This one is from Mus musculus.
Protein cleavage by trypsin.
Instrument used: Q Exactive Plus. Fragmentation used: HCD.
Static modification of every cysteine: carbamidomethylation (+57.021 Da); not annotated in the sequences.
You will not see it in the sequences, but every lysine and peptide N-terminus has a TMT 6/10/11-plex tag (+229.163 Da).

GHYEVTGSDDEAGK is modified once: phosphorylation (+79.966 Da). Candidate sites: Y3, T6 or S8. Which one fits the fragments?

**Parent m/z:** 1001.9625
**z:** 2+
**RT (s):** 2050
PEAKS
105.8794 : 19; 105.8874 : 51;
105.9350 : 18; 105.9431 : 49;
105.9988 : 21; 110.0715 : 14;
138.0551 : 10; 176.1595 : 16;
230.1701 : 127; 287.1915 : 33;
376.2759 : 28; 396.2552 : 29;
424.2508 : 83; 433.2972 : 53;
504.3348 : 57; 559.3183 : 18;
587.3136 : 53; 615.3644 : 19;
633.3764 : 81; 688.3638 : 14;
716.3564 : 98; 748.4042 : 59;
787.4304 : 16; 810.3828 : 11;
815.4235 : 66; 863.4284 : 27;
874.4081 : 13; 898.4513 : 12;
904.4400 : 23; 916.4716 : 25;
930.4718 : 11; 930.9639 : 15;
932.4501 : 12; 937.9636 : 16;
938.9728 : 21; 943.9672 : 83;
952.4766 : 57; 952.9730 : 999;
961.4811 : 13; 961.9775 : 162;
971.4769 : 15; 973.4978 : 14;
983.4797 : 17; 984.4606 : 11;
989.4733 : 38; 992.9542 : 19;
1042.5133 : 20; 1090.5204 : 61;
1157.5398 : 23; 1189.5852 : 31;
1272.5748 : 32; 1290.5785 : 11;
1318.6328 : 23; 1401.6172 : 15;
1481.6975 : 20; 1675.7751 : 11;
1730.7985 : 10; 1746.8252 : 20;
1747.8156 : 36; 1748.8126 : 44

The modified site is S8, giving GHYEVTGS[Phospho]DDEAGK. The ions b6 at 916.4716 and b7 at 973.4978 fit S8 and not T6. A modification at S8 accounts for b3 at 587.3136, b4 at 716.3564 and b5 at 815.4235, whereas one at Y3 does not.

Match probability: 0.99
Fragment matches: 110.0715 -> imm H | 230.1701 -> intact tag | 287.1915 -> b1 | 376.2759 -> y1 | 396.2552 -> a2 | 424.2508 -> b2 | 433.2972 -> y2 | 504.3348 -> y3 | 559.3183 -> a3 | 587.3136 -> b3 | 615.3644 -> y4-H2O | 633.3764 -> y4 | 688.3638 -> a4 | 716.3564 -> b4 | 748.4042 -> y5 | 787.4304 -> a5 | 815.4235 -> b5 | 863.4284 -> y6 | 916.4716 -> b6 | 932.4501 -> y7-H3PO4 | 952.9730 -> precursor-H3PO4++ | 973.4978 -> b7 | 989.4733 -> y8-H3PO4 | 992.9542 -> precursor-H2O++ | 1042.5133 -> b8-H3PO4 | 1090.5204 -> y9-H3PO4 | 1157.5398 -> b9-H3PO4 | 1189.5852 -> y10-H3PO4 | 1272.5748 -> b10-H3PO4 | 1318.6328 -> y11-H3PO4 | 1401.6172 -> b11-H3PO4 | 1481.6975 -> y12-H3PO4